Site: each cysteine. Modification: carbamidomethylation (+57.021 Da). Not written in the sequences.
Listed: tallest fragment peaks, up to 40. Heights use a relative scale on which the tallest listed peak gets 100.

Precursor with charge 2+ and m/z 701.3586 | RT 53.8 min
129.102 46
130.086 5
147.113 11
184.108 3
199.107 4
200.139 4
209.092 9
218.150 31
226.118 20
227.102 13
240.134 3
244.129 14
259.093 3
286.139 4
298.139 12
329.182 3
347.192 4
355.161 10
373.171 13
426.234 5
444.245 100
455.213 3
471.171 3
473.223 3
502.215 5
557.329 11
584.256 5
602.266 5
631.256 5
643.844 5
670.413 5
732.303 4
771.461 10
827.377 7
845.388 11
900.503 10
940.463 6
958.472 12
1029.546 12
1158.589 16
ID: DKEEETLIPEAK - 99%
Theoretical neutral mass: 1400.7035 Da
Precursor error: -0.6 ppm
Intensity explained: 91%
From protein: Sodium/potassium/calcium exchanger 1 (SLC24A1, Q28139)
Protein positions: 684-695
Species: Bos taurus
Observed mass: 1400.703 Da
Order not fixed by the main ion series: none
Peak annotations: 129.102 -> y1-18 | 130.086 -> y1-17 | 147.113 -> y1 | 200.139 -> y2-18 | 218.150 -> y2 | 226.118 -> b2-18 | 227.102 -> b2-17 | 244.129 -> b2 | 259.093 -> internal EE | 298.139 -> internal PEA | 329.182 -> y3-18 | 347.192 -> y3 | 355.161 -> b3-18 | 373.171 -> b3 | 426.234 -> y4-18 | 444.245 -> y4 | 473.223 -> internal EETL | 502.215 -> b4 | 557.329 -> y5 | 631.256 -> b5 | 643.844 -> y11^2+ | 670.413 -> y6 | 732.303 -> b6 | 771.461 -> y7 | 827.377 -> b7-18 | 845.388 -> b7 | 900.503 -> y8 | 940.463 -> b8-18 | 958.472 -> b8 | 1029.546 -> y9 | 1158.589 -> y10

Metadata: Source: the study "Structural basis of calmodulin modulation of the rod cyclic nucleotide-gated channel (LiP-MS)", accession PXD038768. Organism of origin: Bos taurus. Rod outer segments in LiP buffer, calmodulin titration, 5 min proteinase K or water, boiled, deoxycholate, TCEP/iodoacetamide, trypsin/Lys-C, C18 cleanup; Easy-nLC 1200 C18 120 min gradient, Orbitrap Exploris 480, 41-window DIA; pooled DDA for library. Recorded for this sample: material: rod outer segment membranes. The digesting enzyme was trypsin. Run on Orbitrap Exploris 480, fragmented with HCD.